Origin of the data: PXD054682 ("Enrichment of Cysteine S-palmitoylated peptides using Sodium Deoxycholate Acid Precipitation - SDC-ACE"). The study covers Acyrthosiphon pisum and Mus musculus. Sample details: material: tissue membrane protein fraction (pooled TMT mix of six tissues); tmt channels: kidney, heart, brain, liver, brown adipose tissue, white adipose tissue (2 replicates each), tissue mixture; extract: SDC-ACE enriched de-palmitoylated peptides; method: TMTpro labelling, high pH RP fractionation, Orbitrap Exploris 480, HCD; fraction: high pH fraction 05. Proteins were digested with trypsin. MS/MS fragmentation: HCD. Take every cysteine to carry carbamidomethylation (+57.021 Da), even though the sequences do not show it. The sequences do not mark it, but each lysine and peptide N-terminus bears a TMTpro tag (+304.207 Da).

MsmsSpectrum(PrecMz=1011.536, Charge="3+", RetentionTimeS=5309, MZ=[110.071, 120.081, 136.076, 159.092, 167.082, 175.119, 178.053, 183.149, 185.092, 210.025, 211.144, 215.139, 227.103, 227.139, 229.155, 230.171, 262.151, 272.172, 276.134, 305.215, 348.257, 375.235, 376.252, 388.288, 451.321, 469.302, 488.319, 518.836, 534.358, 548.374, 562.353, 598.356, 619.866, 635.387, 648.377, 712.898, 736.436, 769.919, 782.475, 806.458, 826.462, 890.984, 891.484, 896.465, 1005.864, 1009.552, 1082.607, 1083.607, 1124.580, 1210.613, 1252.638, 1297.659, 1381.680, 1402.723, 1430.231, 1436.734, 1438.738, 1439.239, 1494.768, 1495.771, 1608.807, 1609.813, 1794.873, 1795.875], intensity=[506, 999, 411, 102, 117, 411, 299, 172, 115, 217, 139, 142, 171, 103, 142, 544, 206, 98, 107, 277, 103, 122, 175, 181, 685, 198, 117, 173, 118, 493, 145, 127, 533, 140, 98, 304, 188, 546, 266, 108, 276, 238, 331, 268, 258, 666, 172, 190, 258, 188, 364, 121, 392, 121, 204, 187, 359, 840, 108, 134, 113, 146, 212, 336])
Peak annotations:
m/z 175.119: y1
m/z 262.151: y2
m/z 375.235: y3
m/z 488.319: y4
m/z 635.387: y5
m/z 736.436: y6
m/z 896.465: y7
m/z 1009.552: y8
m/z 1124.580: y9
m/z 1252.638: y10
m/z 1381.680: y11
m/z 1494.768: y12
m/z 1608.807: y13
m/z 1794.873: y15
m/z 376.252: b1
m/z 469.302: b3^2
m/z 518.836: b4^2
m/z 562.353: b5^2
m/z 619.866: b6^2
m/z 648.377: b7^2
m/z 712.898: b8^2
m/z 769.919: b9^2
m/z 826.462: b10^2
m/z 890.984: b11^2
m/z 348.257: a1
m/z 1005.864: precursor-NH3^3
m/z 120.081: Imm-F
m/z 305.215: intact tag
m/z 891.484: b11^2 iso1
m/z 1495.771: y12 iso1
m/z 1609.813: y13 iso1
m/z 1795.875: y15 iso1
Candidate sequences:
- AKEVSDGENLEQDLCTFLISR	almost certain
Modified residues: only the fixed ones
Calculated monoisotopic mass: 3031.5781 Da
Matched intensity: 53%
Protein match: Phosphatidylinositol 3-kinase catalytic subunit type 3 (Pik3c3, Q6PF93)
Residues: 462-482
Protein's organism: Mus musculus
Measured neutral mass: 3031.586 Da
Residues whose order the peaks leave open: K2-E3